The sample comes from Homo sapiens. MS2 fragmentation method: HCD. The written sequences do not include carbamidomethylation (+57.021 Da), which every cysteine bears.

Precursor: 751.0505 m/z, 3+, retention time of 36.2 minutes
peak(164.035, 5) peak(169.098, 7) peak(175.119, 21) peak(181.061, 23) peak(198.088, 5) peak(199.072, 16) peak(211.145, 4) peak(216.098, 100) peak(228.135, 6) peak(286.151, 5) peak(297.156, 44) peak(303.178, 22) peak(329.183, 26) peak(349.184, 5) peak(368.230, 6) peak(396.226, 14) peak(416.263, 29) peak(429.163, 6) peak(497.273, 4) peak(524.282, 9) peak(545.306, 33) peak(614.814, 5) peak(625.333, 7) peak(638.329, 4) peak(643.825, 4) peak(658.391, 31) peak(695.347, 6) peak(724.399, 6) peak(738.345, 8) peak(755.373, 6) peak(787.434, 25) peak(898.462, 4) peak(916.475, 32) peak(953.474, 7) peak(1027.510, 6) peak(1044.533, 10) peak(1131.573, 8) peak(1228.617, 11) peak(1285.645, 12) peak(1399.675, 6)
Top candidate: SQLPAQVQNGPSQEELEIQR
Conf.: confident, 99%
Mods: none
Molecular formula: C94H155N29O35
Monoisotopic mass: 2250.1240 Da
Mass error: +2.5 ppm
Intensity explained: 89%
Cleavages seen: 17 of 19
Protein: Protein enabled homolog (ENAH, Q8N8S7)
Location: 125-144
Taxon: Homo sapiens
Precursor neutral mass: 2250.130 Da
Residues whose order the peaks leave open: S1-Q2, P4-A5
Matched peaks: 175.119: y1; 303.178: y2; 416.263: y3; 545.306: y4; 658.391: y5; 787.434: y6; 916.475: y7; 1044.533: y8; 1131.573: y9; 1228.617: y10; 614.814: y10^2; 1285.645: y11; 1399.675: y12; 216.098: b2; 329.183: b3; 497.273: b5; 625.333: b6; 724.399: b7; 286.151: y2-NH3; 898.462: y7-H2O; 1027.510: y8-NH3; 755.373: y13-H2O^2; 953.474: y17-NH3^2; 198.088: b2-H2O; 199.072: b2-NH3; 169.098: internal PA; 211.145: internal LP; 228.135: internal QV; 297.156: internal PAQ; 396.226: internal PAQV; 524.282: internal PAQVQ; 638.329: internal PAQVQN